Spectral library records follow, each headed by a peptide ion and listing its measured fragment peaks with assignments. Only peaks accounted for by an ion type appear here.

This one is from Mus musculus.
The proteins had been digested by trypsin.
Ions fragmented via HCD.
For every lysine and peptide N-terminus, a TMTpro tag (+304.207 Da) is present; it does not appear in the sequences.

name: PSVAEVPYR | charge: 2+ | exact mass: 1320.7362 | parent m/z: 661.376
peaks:
peak_mz 136.0756, relInt 72, ann imm. Y
peak_mz 175.1189, relInt 591, ann y1
peak_mz 305.2135, relInt 232, ann whole tag
peak_mz 321.1561, relInt 92, ann y2-NH3
peak_mz 418.2086, relInt 554, ann y3-NH3
peak_mz 435.2346, relInt 416, ann y3
peak_mz 489.3017, relInt 90, ann b2
peak_mz 517.2758, relInt 64, ann y4-NH3
peak_mz 534.3032, relInt 987, ann y4
peak_mz 588.3701, relInt 241, ann b3
peak_mz 652.3721, relInt 89, ann precursor-H2O 2+
peak_mz 659.4074, relInt 202, ann b4
peak_mz 663.3449, relInt 89, ann y5
peak_mz 734.3830, relInt 236, ann y6
peak_mz 760.4544, relInt 95, ann a5
peak_mz 788.4495, relInt 999, ann b5
peak_mz 833.4506, relInt 81, ann y7
peak_mz 859.5233, relInt 93, ann a6
peak_mz 887.5170, relInt 539, ann b6
peak_mz 920.4819, relInt 162, ann y8
Conf.: 99%

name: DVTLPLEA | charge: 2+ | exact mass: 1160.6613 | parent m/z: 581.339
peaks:
peak_mz 201.0871, relInt 404, ann y2-H2O
peak_mz 219.0977, relInt 64, ann y2
peak_mz 305.2141, relInt 62, ann whole tag
peak_mz 332.1814, relInt 39, ann y3
peak_mz 340.1870, relInt 198, ann PLE internal
peak_mz 420.2425, relInt 168, ann b1
peak_mz 429.2345, relInt 132, ann y4
peak_mz 491.3166, relInt 36, ann a2
peak_mz 519.3122, relInt 179, ann b2
peak_mz 592.3662, relInt 46, ann a3
peak_mz 602.3491, relInt 353, ann b3-H2O
peak_mz 620.3598, relInt 718, ann b3
peak_mz 705.4492, relInt 181, ann a4
peak_mz 715.4335, relInt 197, ann b4-H2O
peak_mz 733.4439, relInt 999, ann b4
peak_mz 830.4946, relInt 43, ann b5
peak_mz 943.5800, relInt 47, ann b6
Conf.: 99%

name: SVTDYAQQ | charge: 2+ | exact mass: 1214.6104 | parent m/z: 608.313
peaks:
peak_mz 136.0757, relInt 588, ann imm. Y
peak_mz 147.0764, relInt 334, ann y1
peak_mz 199.0713, relInt 15, ann TD-H2O internal
peak_mz 200.1029, relInt 58, ann AQ internal
peak_mz 207.1128, relInt 20, ann YA-CO internal
peak_mz 217.0820, relInt 17, ann TD internal
peak_mz 235.1078, relInt 16, ann YA internal
peak_mz 257.1245, relInt 228, ann y2-H2O
peak_mz 258.1085, relInt 194, ann y2-NH3
peak_mz 275.1350, relInt 41, ann y2
peak_mz 305.2152, relInt 19, ann whole tag
peak_mz 329.1458, relInt 27, ann y3-NH3
peak_mz 392.2482, relInt 83, ann b1
peak_mz 463.3244, relInt 18, ann a2
peak_mz 473.3069, relInt 12, ann b2-H2O
peak_mz 491.3179, relInt 100, ann b2
peak_mz 574.3561, relInt 16, ann b3-H2O
peak_mz 592.3643, relInt 79, ann b3
peak_mz 689.3801, relInt 27, ann b4-H2O
peak_mz 707.3922, relInt 999, ann b4
peak_mz 842.4605, relInt 92, ann a5
peak_mz 870.4554, relInt 300, ann b5
peak_mz 913.4973, relInt 32, ann a6
peak_mz 941.4924, relInt 162, ann b6
peak_mz 1041.5592, relInt 15, ann a7
peak_mz 1069.5505, relInt 24, ann b7
Conf.: 99%